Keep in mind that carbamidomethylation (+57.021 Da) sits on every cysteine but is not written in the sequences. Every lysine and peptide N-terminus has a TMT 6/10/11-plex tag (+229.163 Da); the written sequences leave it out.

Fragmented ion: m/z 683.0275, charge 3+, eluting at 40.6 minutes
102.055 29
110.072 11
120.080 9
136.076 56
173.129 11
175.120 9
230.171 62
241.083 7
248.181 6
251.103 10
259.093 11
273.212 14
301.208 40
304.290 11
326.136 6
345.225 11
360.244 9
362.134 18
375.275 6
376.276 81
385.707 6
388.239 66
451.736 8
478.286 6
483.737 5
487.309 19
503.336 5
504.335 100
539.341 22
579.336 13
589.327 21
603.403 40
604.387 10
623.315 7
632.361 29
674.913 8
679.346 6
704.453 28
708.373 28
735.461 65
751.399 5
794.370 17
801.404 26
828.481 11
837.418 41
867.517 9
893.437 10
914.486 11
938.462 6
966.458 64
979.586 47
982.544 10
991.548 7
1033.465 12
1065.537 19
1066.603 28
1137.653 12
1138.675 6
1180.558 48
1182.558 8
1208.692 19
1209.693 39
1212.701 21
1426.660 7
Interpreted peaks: {"y1 +K": 376.276, "y2 +Q": 504.335, "y3 +V": 603.403, "y4 +T": 704.453, "y5 +Y": 867.517, "y6 +D": 982.544, "b2 +FT": 478.286, "b3 +T": 579.336, "b4 +E": 708.373, "b5 +E": 837.418, "b6 +E": 966.458, "b7 +V": 1065.537, "b8 +D": 1180.558, "y2-NH3": 487.309, "b10-H2O": 1426.660, "a6": 938.462, "EE-H2O internal": 241.083, "EE internal": 259.093, "E immonium": 102.055, "F immonium": 120.080, "Y immonium": 136.076, "cleaved tag": 230.171}
Peptide call: FTTEEEVDYTVQK
Conf.: 99%
Other candidates: none
Molecular formula: C86[13C]8H145N17[15N]2O31 | Calculated monoisotopic mass: 2046.0563 Da | Explained intensity: 50% | Backbone bonds with an ion: 11 of 12 | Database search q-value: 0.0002 | Observed mass: 2046.061 Da

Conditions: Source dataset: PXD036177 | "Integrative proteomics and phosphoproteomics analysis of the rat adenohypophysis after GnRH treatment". The sample was obtained from Rattus norvegicus. Sample conditions: material: adenohypophysis; multiplexed conditions: negative control and GnRH (gonadorelin) treated. The sample was digested using trypsin. Precursors were fragmented using HCD; instrument: Q Exactive HF.